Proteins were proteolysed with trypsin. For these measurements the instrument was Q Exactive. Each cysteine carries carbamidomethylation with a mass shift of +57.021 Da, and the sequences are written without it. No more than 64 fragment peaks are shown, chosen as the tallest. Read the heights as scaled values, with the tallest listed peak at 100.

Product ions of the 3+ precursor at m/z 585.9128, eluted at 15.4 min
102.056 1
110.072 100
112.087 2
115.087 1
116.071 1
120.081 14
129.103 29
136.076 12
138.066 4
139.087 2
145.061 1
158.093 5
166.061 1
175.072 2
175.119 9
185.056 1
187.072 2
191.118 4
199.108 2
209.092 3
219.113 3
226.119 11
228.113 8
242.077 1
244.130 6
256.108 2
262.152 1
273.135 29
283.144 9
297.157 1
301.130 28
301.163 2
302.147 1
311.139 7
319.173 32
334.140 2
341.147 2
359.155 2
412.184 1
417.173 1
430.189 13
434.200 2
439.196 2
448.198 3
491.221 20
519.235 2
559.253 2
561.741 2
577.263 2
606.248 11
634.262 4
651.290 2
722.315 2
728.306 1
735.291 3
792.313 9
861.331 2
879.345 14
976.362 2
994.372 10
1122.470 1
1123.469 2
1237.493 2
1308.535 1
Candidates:
1) HYFADKDSGEDGDGSR, 0.99
Modified residues: none | Mass error: +1.9 ppm | Intensity explained: 83% | Backbone bonds with an ion: 14 of 15 | Observed mass: 1754.717 Da | Residues the ladder does not order: H1-Y2
Fragment matches: immonium E = 102.056, immonium H = 110.072, immonium R-NH3 = 112.087, immonium F = 120.081, immonium Y = 136.076, int SG = 145.061, y(1)-NH3 = 158.093, y(1) = 175.119, int AD = 187.072, int FA-CO = 191.118, y(4)-NH3^2 = 209.092, int FA = 219.113, int DK = 244.130, y(2) = 262.152, a(2) = 273.135, int YF-CO = 283.144, b(2) = 301.130, y(3)-H2O = 301.163, y(3)-NH3 = 302.147, int YF = 311.139, y(3) = 319.173, int FAD = 334.140, int DKD = 359.155, y(4)-NH3 = 417.173, b(3)-H2O = 430.189, y(4) = 434.200, b(7)^2 = 439.196, b(3) = 448.198, y(5) = 491.221, b(4) = 519.235, y(11)^2 = 561.741, y(6) = 606.248, b(5) = 634.262, y(14)^2 = 728.306, y(7) = 735.291, y(8) = 792.313, y(9)-H2O = 861.331, y(9) = 879.345, y(10)-H2O = 976.362, y(10) = 994.372, y(11) = 1122.470, y(11) 13C = 1123.469, y(12) = 1237.493, y(13) = 1308.535